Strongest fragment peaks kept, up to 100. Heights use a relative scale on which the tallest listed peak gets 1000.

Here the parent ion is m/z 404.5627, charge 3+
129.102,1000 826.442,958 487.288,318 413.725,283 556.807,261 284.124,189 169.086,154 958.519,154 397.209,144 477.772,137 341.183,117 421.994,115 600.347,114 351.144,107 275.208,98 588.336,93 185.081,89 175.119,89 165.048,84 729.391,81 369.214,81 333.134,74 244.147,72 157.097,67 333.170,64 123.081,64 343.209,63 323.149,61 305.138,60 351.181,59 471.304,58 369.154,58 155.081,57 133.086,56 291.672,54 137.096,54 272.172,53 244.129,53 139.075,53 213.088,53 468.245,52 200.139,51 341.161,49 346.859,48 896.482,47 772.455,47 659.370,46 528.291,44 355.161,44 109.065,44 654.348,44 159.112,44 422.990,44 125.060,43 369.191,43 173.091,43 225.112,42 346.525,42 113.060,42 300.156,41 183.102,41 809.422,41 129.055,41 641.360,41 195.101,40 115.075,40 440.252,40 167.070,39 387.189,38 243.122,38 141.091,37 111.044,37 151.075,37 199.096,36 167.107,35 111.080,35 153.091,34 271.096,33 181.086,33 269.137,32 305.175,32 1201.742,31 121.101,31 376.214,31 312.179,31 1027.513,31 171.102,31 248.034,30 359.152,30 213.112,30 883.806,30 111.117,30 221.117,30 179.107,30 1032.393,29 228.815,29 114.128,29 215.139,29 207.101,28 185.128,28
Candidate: VSAKPEEKAPR
Match confidence: very high
Modifications: none
Molecular formula: C52H90N16O17
Theoretical neutral mass: 1210.6670 Da
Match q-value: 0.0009
Measured neutral mass: 1210.666 Da
Peak identities: y1 175.119; y2 272.172; y3 343.209; y4 471.304; y5 600.347; y6 729.391; y7 826.442; y7++ 413.725; y8++ 477.772; y10++ 556.807; y5-H2O++ 291.672; y7-NH3 809.422; b4-NH3 369.214; a2 159.112; int(EEK) 387.189

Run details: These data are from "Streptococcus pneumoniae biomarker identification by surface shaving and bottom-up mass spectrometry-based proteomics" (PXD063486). Biological source: Streptococcus pneumoniae. The sample: strain: CCUG 17113; material: intact cells (surface-shaved peptides); medium: Columbia agar with 5% horse blood; time: 18 h (stationary phase); extract: trypsin surface shaving; method: Orbitrap Fusion Lumos, DDA. The digest was prepared with trypsin.